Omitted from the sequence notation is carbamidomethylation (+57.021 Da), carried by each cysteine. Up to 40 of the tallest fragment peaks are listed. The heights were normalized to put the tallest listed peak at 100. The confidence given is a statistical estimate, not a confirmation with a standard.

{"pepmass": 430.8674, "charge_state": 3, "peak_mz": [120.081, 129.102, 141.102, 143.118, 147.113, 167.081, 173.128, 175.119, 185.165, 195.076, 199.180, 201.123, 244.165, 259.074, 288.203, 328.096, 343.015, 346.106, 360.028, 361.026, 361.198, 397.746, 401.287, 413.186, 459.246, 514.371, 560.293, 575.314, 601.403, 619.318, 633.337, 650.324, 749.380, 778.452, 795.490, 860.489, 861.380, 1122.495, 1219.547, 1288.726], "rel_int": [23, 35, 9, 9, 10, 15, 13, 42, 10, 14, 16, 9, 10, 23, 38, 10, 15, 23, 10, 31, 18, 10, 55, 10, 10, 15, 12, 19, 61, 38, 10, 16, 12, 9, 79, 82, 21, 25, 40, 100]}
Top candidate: APGGFDDATHFR - near certain, 99%
Mods: none; Formula: C57H79N17O18; Backbone bonds with an ion: 6 of 11; Observed mass: 1289.580 Da
Assignments: 175.119 -> y1, 459.246 -> y3, 560.293 -> y4, 861.380 -> y7, 1122.495 -> y10, 1219.547 -> y11, 141.102 -> a2, 120.081 -> imm F

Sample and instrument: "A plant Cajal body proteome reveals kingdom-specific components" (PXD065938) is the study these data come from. This one is from Nicotiana benthamiana. Formaldehyde-fixed leaves; FANS then FAPS of CoilinA-GFP particles, ultracentrifugation; or TurboID biotin labelling with streptavidin enrichment. SDS-PAGE in-gel digestion, C18 StageTips; nanoLC-MS/MS on Exploris 480 (top20 HCD) or Q Exactive HF (top7). Experimental condition: material: leaf nuclear fractions and isolated Cajal bodies; extract: fluorescence-activated sorted nuclei and particles, crosslink reversed; method: label-free, Orbitrap Exploris 480, top20 HCD; pooled peak list. The proteins underwent trypsin digestion. Processing: isotope clusters collapsed and converted to charge 1; other peaks left as measured.